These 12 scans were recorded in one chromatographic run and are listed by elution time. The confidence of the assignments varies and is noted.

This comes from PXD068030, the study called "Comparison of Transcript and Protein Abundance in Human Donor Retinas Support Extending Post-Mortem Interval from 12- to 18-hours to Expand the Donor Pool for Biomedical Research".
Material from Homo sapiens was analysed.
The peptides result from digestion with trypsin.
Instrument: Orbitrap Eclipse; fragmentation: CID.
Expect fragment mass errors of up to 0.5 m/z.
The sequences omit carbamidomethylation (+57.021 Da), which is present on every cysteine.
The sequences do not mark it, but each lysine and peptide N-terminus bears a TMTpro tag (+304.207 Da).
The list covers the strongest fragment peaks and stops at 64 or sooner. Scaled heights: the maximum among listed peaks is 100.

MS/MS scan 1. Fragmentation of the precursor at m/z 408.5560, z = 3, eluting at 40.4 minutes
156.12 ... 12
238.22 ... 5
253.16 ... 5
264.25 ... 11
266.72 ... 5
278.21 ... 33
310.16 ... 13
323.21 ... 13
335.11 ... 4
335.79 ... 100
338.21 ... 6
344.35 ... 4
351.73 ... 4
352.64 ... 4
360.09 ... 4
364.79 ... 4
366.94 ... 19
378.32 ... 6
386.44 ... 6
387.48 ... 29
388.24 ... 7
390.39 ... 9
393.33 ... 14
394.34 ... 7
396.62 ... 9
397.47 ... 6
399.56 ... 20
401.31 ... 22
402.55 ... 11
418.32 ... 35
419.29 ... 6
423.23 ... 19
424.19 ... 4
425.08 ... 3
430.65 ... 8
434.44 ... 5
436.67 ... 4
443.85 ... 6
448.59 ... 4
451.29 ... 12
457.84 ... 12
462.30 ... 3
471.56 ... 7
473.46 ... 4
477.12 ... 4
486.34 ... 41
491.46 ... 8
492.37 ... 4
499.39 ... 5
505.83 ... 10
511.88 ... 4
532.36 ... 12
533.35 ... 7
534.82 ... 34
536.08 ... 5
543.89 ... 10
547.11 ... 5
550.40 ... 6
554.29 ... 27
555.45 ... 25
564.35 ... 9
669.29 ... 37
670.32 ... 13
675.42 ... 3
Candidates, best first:
- LHDMLGPH: 0.99
PTMs: only the fixed ones; Bond coverage: 7 of 7; From protein: Chromodomain-helicase-DNA-binding protein 4 (CHD4, Q14839)
Annotated peaks: b(6)++ at 486.34; y(6) at 669.29; b(1) at 418.32; b(7)++ at 534.82; y(5) at 554.29; b(4)++ at 401.31; y(4) at 423.23; y(3) at 310.16; b(5)++ at 457.84; y(1) at 156.12; a(1) at 390.39; b(1) iso1 at 419.29; y(2) at 253.16; y(4) iso1 at 424.19

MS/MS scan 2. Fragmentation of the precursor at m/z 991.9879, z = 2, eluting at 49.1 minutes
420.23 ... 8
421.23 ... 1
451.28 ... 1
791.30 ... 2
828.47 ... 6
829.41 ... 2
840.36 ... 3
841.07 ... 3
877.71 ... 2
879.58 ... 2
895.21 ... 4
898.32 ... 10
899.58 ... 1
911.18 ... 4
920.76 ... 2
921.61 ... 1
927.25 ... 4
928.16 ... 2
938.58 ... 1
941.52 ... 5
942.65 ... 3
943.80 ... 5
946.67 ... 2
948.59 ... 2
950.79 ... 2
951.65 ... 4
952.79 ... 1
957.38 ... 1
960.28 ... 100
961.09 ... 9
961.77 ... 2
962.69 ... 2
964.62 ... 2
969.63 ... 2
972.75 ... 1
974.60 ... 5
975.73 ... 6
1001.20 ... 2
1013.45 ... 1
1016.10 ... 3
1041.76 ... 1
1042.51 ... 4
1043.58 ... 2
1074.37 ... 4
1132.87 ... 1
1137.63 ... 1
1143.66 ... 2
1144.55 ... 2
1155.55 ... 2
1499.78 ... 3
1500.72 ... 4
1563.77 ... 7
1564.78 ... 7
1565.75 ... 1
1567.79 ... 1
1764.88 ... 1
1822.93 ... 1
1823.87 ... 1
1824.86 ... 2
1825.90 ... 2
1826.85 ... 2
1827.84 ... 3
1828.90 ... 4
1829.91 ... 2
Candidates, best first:
- N[Deamidated]CM[Oxidation]LTTICCGK: 0.65
Annotated peaks: b(1) at 420.23; y(10) iso1 at 1564.78; y(10) at 1563.77; y(4) at 828.47; b(4) at 840.36; y(4) iso1 at 829.41; y(7) at 1143.66; b(7) at 1155.55; y(7) iso1 at 1144.55; b(7)-H2O at 1137.63; b(1) iso1 at 421.23

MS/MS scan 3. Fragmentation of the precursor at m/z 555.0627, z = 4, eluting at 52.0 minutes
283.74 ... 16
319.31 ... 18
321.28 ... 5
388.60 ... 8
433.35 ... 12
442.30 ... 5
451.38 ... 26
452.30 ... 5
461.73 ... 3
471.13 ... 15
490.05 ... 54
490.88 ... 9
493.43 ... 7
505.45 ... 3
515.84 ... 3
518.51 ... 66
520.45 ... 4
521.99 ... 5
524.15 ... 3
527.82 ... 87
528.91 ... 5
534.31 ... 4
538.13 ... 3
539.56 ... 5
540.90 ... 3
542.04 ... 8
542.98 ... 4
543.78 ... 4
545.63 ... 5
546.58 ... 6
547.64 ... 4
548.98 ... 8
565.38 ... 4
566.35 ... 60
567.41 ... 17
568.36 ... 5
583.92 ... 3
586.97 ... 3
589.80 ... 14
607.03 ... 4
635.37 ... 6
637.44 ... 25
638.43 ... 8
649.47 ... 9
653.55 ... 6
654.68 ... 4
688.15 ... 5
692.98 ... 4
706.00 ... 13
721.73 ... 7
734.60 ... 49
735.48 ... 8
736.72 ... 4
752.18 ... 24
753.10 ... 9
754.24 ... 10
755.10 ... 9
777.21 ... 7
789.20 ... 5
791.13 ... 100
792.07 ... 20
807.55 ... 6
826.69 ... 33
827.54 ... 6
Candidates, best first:
- HQAQIDHYLGLAN[Deamidated]K: 0.99
PTMs: deamidation on N13; Bond coverage: 7 of 13; From protein: Reticulon-4 (RTN4, Q9NQC3)
Annotated peaks: b(11)++ at 791.13; b(11)+++ at 527.82; y(2) at 566.35; b(10)+++ at 490.05; b(10)++ at 734.60; b(12)++ at 826.69; y(1) at 451.38; y(3) at 637.44; y(3)++ at 319.31; y(2) iso1 at 567.41; y(2)++ at 283.74; b(9)+++ at 471.13; b(13)+++ at 589.80; b(9)++ at 706.00; y(1)-H2O or b(8)+++ at 433.35; b(8)++ at 649.47; y(3) iso1 at 638.43; y(5) at 807.55; y(1) iso1 at 452.30; b(1) at 442.30

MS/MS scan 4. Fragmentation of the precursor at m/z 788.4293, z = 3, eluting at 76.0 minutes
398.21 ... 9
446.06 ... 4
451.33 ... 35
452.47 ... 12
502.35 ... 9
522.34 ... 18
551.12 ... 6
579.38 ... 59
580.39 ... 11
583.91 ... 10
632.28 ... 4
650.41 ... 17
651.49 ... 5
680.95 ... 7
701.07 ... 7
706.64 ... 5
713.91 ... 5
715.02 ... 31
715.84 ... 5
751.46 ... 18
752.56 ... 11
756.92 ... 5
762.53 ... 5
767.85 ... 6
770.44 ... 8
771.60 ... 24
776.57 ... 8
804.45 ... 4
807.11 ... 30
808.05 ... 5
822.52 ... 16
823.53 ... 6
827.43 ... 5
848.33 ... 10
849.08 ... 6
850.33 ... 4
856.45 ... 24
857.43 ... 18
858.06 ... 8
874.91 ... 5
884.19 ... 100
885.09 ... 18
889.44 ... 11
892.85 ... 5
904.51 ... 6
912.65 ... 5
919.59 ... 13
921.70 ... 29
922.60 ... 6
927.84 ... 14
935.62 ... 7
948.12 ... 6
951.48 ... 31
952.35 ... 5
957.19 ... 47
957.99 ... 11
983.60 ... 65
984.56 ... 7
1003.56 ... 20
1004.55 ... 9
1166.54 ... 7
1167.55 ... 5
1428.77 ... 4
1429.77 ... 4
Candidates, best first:
- DINQEVYN[Deamidated]FLATAGAK: 0.95
PTMs: deamidation on N8; Bond coverage: 10 of 15; From protein: Aconitate hydratase, mitochondrial (ACO2, Q99798)
Annotated peaks: b(13)-H2O++ at 884.19; y(3) at 579.38; b(15)++ at 957.19; y(1) at 451.33; b(9)++ at 715.02; b(11)++ at 807.11; b(14)++ at 921.70; b(10)++ at 771.60; b(6) at 1003.56; y(5) at 751.46; y(2) at 522.34; y(4) at 650.41; y(6) at 822.52; y(1) iso1 at 452.47; y(3) iso1 at 580.39; y(5) iso1 at 752.56; b(7)++ at 583.91; b(6) iso1 at 1004.55; b(6)++ at 502.35; b(7) at 1166.54; y(10)++ at 680.95; y(7) at 935.62; b(15)-H2O++ at 948.12; b(5) at 904.51; y(6) iso1 at 823.53; y(4) iso1 at 651.49; b(7) iso1 at 1167.55; b(10)-H2O++ at 762.53; b(14)-H2O++ at 912.65; b(9) at 1428.77; b(9) iso1 at 1429.77; y(6)-H2O at 804.45

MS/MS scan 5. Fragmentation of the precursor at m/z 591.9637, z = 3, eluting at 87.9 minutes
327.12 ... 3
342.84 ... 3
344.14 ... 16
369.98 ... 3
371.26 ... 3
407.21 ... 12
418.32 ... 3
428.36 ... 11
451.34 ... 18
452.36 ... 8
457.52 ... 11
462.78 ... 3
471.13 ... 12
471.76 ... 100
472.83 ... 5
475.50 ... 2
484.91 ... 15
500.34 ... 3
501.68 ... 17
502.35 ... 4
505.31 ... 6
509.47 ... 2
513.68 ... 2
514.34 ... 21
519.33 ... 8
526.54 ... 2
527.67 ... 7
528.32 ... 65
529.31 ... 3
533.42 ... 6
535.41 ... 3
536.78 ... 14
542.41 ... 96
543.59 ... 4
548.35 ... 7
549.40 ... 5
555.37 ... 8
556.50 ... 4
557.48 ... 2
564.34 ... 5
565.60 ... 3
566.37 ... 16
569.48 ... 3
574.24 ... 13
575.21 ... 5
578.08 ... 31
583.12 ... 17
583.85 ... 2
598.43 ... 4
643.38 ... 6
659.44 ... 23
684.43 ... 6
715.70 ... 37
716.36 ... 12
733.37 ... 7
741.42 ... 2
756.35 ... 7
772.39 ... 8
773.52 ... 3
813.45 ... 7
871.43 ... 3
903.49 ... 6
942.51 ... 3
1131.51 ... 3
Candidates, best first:
- NSSYFVEWIPNN: 0.90
PTMs: only the fixed ones; Bond coverage: 6 of 11
Annotated peaks: b(9)++ at 715.70; b(8)++ at 659.44; b(6)++ at 501.68; y(3) at 344.14; b(7)++ at 566.37; y(4) at 457.52; y(6) at 772.39; b(4) at 756.35; y(5) at 643.38; b(5) at 903.49; b(7) at 1131.51; y(3)-NH3 at 327.12; y(7) at 871.43; y(6) iso1 at 773.52

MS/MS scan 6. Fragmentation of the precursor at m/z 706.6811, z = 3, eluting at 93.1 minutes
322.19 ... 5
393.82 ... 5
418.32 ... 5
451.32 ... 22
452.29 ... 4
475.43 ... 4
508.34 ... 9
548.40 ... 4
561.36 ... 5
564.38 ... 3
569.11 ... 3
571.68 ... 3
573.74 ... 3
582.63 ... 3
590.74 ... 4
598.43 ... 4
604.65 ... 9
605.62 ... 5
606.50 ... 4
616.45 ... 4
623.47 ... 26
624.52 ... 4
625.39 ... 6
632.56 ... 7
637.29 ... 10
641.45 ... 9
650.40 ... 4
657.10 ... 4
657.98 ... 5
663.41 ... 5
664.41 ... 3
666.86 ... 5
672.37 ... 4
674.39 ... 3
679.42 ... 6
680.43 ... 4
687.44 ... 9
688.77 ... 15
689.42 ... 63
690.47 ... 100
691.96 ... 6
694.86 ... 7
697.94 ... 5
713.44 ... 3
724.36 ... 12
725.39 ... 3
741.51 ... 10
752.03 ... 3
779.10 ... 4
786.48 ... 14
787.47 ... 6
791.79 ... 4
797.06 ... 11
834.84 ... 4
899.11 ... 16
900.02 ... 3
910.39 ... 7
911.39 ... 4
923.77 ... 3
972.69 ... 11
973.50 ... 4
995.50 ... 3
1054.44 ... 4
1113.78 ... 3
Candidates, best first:
- PDVAVYDGSWSEWFR: 0.90
PTMs: only the fixed ones; Bond coverage: 10 of 14; From protein: Thiosulfate sulfurtransferase (TST, Q16762)
Annotated peaks: b(13)++ at 899.11; b(10)-H2O++ at 688.77; b(5) at 786.48; y(5) at 724.36; b(12)-H2O++ at 797.06; b(14)++ at 972.69; b(11)++ at 741.51; y(4) at 637.29; b(4) at 687.44; b(9)++ at 604.65; y(3) at 508.34; y(6) at 910.39; b(5) iso1 at 787.47; y(2) at 322.19; y(10)++ at 666.86; b(3) at 616.45; y(8) at 1054.44; y(6) iso1 at 911.39; y(5) iso1 at 725.39; y(12)++ at 752.03

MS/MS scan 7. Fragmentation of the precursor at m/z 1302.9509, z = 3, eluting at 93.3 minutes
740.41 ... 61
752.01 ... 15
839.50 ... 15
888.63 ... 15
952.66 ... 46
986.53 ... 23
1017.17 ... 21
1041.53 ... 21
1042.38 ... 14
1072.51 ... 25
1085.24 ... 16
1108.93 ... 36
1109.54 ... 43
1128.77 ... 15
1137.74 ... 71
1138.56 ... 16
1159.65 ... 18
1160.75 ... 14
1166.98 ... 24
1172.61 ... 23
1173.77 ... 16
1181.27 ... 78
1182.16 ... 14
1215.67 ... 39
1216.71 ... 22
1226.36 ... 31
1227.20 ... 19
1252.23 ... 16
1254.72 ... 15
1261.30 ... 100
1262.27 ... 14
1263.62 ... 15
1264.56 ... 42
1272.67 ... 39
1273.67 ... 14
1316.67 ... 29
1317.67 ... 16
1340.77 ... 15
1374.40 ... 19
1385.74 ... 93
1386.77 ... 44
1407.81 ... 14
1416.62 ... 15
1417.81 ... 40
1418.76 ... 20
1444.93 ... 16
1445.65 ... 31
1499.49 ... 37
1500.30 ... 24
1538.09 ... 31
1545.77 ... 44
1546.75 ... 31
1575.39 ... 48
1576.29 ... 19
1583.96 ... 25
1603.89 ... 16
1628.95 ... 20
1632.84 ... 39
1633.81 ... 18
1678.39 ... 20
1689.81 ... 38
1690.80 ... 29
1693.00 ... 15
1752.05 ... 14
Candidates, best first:
- VFDAGDYSLLCSGPSEN[Deamidated]GQTWTGGDFVSSDK picked at isotope +1: 0.85
- VFDAGDYSLLCSGPSENGQ[Deamidated]TWTGGDFVSSDK picked at isotope +1: 0.05
PTMs: deamidation on N17; Bond coverage: 19 of 30; From protein: WD repeat-containing protein 7 (WDR7, Q9Y4E6)
Annotated peaks (best match): y(21)++ at 1261.30; b(10) at 1385.74; y(20)++ at 1181.27; y(19)++ at 1137.74; y(4) at 740.41; y(15)++ at 952.66; b(10) iso1 at 1386.77; b(11) at 1545.77; y(24)++ at 1417.81; b(9) at 1272.67; b(12) at 1632.84; y(9) at 1215.67; b(13) at 1689.81; y(25)++ at 1499.49; y(18)++ at 1108.93; b(11) iso1 at 1546.75; b(13) iso1 at 1690.80; y(10) at 1316.67; b(7) at 1072.51; b(27)++ at 1583.96; y(6) at 986.53; y(9) iso1 at 1216.71; y(16)++ at 1017.17; y(29)++ at 1678.39; y(23)++ at 1374.40; b(12) iso1 at 1633.81; b(8) at 1159.65; y(12) at 1603.89; y(21)-H2O++ at 1252.23; y(5) at 839.50; b(9)-H2O at 1254.72; y(11)++ at 752.01; b(9) iso1 at 1273.67; b(8) iso1 at 1160.75; y(30)++ at 1752.05

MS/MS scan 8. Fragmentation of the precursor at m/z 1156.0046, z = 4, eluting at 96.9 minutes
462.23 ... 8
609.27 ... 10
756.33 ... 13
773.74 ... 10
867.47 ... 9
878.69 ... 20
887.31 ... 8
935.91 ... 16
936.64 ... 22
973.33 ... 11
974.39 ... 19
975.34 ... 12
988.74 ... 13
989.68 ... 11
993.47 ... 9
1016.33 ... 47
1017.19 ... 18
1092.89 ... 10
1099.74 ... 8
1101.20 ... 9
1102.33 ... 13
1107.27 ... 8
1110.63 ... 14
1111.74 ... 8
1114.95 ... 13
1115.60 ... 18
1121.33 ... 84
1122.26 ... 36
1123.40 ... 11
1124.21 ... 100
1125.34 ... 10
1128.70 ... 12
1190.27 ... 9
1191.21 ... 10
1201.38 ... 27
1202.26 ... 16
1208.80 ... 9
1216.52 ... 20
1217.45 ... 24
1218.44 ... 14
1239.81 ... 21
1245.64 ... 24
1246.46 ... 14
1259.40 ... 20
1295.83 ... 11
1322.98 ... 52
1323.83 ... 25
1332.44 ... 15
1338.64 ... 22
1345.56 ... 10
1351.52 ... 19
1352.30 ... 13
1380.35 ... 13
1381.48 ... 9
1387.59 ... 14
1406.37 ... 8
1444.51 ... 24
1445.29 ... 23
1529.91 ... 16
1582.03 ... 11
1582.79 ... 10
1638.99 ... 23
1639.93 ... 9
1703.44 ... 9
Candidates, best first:
- EGVMEFLLANHPLDCPICDQGGECDLQDQSMM[Oxidation]FGN[Deamidated]DR picked at isotope +1: 0.85
PTMs: oxidation on M32 and deamidation on N35; Bond coverage: 19 of 36; From protein: NADH-ubiquinone oxidoreductase 75 kDa subunit, mitochondrial (NDUFS1, P28331)
Annotated peaks: b(17)++ at 1121.33; b(20)++ at 1322.98; b(15)++ at 1016.33; b(18)++ at 1201.38; y(10) at 1217.45; b(23)++ at 1444.51; b(13)++ at 878.69; y(8) at 974.39; b(21)++ at 1351.52; b(14)++ at 935.91; b(7) or y(19)++ at 1110.63; y(10) iso1 at 1218.44; y(9) at 1102.33; y(6) at 756.33; y(8) iso1 at 975.34; y(22)++ at 1295.83; b(25)++ at 1582.03; y(5) at 609.27; b(11)++ at 773.74; y(11) at 1345.56; y(14)++ at 867.47; y(31)+++ at 1208.80; y(7) at 887.31; y(4) at 462.23

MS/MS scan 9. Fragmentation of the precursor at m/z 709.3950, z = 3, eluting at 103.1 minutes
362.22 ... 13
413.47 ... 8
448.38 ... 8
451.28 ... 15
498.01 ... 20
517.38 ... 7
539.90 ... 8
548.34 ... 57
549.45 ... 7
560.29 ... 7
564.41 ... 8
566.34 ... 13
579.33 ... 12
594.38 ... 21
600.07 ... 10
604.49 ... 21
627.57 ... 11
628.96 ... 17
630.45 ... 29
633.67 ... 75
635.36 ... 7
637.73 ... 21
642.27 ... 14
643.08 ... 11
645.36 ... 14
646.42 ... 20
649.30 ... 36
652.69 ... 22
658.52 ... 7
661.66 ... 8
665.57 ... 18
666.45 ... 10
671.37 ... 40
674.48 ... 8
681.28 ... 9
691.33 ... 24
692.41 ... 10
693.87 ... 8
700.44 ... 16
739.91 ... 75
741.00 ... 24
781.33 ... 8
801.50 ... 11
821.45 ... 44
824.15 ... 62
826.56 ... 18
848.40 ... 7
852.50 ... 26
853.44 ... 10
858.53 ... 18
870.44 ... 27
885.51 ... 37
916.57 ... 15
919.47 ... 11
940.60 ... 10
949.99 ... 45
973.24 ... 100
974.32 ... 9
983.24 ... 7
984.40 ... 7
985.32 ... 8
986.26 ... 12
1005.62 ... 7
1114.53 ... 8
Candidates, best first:
- VILPVSVDEYQVGQLY: 0.90
PTMs: only the fixed ones; Bond coverage: 10 of 15; From protein: Phosphatidylinositol transfer protein alpha isoform (PITPNA, Q00169)
Annotated peaks: b(15)++ at 973.24; b(12)++ at 824.15; b(3) at 630.45; y(7) at 870.44; b(13)++ or y(7)-H2O at 852.50; b(5) at 826.56; b(9)++ at 628.96; b(14)++ at 916.57; y(5) at 579.33; y(9) at 1114.53; b(8)++ at 564.41; b(2) at 517.38

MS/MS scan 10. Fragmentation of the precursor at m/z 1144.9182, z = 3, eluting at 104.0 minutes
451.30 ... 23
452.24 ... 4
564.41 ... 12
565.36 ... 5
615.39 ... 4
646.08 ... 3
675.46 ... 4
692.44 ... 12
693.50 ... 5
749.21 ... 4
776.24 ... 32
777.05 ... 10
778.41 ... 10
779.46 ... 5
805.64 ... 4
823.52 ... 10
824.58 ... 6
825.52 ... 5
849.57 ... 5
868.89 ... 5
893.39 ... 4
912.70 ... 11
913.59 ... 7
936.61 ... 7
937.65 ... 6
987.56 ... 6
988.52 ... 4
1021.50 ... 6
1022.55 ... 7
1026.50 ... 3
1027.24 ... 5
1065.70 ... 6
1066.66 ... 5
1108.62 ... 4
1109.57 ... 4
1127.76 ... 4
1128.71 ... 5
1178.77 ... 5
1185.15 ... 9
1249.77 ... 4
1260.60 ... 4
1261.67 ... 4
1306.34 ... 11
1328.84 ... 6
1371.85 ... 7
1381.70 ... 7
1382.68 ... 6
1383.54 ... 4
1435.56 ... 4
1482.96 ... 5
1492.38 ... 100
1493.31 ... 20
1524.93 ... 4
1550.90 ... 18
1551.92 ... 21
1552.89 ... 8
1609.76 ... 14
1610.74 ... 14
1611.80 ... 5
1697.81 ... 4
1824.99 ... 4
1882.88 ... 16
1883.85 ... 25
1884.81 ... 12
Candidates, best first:
- ACIEN[Deamidated]GASCIDISGEPQFLELMQLK: 0.95
PTMs: deamidation on N5; Bond coverage: 14 of 24; From protein: Saccharopine dehydrogenase-like oxidoreductase (SCCPDH, Q8NBX0)
Annotated peaks: y(10)++ at 776.24; y(1) at 451.30; y(10) iso1 at 1551.92; y(10) at 1550.90; b(15) at 1882.88; b(12) iso1 at 1610.74; b(12) at 1609.76; y(2) at 564.41; y(3) at 692.44; y(13)++ at 912.70; y(4) at 823.52; b(4) at 778.41; y(5) at 936.61; b(10) at 1381.70; y(6) at 1065.70; b(7) at 1021.50; y(4) iso1 at 824.58; b(10) iso1 at 1382.68; y(3) iso1 at 693.50; y(2) iso1 at 565.36; b(4) iso1 at 779.46; y(7) at 1178.77; y(1) iso1 at 452.24; b(5) at 893.39; b(8) at 1108.62; y(20)-H2O++ at 1261.67; y(3)-NH3 at 675.46; y(15)++ at 1026.50

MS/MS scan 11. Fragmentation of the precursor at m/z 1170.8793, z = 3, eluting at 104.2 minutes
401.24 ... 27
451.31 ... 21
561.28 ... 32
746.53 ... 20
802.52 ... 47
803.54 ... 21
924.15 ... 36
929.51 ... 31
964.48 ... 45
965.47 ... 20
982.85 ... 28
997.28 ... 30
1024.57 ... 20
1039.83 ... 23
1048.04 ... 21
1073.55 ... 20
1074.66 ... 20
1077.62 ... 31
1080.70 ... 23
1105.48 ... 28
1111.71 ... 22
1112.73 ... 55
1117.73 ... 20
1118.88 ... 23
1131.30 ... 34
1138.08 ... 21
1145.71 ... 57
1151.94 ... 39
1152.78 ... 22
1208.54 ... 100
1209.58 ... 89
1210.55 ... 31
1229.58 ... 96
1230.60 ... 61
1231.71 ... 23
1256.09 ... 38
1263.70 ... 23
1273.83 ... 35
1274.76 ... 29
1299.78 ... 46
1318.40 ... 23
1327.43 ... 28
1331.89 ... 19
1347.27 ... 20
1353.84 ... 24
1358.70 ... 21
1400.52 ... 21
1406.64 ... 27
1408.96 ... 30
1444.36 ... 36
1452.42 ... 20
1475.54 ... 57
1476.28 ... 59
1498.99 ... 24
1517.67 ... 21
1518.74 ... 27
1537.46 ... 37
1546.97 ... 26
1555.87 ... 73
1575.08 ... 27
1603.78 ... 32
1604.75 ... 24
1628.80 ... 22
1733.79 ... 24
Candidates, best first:
- DWEDN[Deamidated]PFPQGIELFCQPSGWQLCPER: 0.45
- DWEDNPFPQ[Deamidated]GIELFCQPSGWQLCPER: 0.35
- DWEDNPFPQGIELFCQPSGWQLCPER picked at isotope +1: 0.05
From protein: Myotubularin-related protein 5 (SBF1, O95248)
Annotated peaks (best match): y(10) at 1229.58; b(23)++ at 1555.87; y(10) iso1 at 1230.60; b(22)++ at 1475.54; y(6) at 802.52; y(19)++ at 1151.94; b(13)++ at 924.15; y(21)++ at 1273.83; y(4) at 561.28; b(15)++ at 1077.62; b(14)++ at 997.28; y(3) at 401.24; a(9) at 1406.64; b(12) at 1733.79; y(6) iso1 at 803.54; y(12) at 1517.67; b(10)++ at 746.53

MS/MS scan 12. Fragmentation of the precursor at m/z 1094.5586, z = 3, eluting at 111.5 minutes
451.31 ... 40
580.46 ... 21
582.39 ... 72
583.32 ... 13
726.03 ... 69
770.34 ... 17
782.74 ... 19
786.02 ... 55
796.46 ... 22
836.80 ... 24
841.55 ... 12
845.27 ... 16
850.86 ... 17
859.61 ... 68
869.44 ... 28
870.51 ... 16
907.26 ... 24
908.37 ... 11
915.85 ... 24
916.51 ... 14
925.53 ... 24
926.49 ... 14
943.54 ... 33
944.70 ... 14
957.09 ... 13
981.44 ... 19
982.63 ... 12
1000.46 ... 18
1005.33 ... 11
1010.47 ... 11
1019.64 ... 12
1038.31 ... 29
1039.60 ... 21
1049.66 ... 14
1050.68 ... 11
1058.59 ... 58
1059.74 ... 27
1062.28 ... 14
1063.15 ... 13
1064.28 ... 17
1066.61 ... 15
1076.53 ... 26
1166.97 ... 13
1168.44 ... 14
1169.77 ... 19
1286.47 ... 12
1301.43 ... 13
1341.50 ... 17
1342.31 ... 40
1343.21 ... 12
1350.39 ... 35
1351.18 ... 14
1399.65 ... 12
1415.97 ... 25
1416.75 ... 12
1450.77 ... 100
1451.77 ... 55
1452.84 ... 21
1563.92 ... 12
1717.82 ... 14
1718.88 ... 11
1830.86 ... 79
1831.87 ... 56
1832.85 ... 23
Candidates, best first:
- VFQTYDPEDNGFIPDSLLEDVMK picked at isotope +1: 0.98
PTMs: only the fixed ones; Bond coverage: 10 of 22; From protein: Ubiquitin carboxyl-terminal hydrolase MINDY-3 (MINDY3, Q9H8M7)
Annotated peaks: y(10) at 1450.77; b(13) at 1830.86; y(2) at 582.39; y(10)++ at 726.03; b(12)++ at 859.61; b(6) at 1058.59; b(13) iso1 at 1831.87; y(10) iso1 at 1451.77; b(11)++ at 786.02; y(1) at 451.31; b(21)++ at 1350.39; b(5) at 943.54; b(6) iso1 at 1059.74; b(22)++ at 1415.97; y(5) at 925.53; b(13)++ at 915.85; y(4) at 796.46; y(11)++ at 782.74; y(18)++ or b(18)-H2O++ at 1169.77; b(12) at 1717.82; b(5) iso1 at 944.70; y(2) iso1 at 583.32; b(9) at 1399.65; y(11) at 1563.92; b(12) iso1 at 1718.88